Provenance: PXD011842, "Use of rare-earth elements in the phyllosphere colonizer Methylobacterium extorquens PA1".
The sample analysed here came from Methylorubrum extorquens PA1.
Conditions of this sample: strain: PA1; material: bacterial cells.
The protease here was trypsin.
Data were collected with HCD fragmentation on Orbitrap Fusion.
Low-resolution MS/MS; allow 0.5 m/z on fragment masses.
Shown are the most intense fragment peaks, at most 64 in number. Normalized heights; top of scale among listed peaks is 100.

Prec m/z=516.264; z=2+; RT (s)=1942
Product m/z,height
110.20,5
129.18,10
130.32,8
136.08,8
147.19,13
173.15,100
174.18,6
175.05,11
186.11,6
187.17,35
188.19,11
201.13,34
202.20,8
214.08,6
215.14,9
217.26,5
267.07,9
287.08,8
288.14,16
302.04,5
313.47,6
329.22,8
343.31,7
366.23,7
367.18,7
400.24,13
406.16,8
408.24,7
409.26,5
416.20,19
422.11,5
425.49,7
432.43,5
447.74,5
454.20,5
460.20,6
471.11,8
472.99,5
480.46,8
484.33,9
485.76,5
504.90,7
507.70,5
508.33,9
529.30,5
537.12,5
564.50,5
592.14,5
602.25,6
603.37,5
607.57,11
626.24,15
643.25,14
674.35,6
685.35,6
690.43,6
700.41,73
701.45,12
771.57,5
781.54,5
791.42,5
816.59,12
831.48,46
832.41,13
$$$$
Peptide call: SLMGGGEGPVK - 99%
PTMs: none
Formula: C43H74N12O15S
Matched intensity: 50%
From protein: Acetyl-coenzyme A synthetase (acsA, A9W5V0)
Species: Methylorubrum extorquens
Observed mass: 1030.513 Da
Order not shown by the fragments: S1-L2, P9-V10
Annotated peaks: 147.19 y1, 343.31 y3, 400.24 y4, 529.30 y5, 643.25 y7, 700.41 y8, 831.48 y9, 416.20 y9 2+, 201.13 b2, 129.18 y1-H2O, 626.24 y7-NH3, 173.15 a2, 701.45 y8 isotope, 832.41 y9 isotope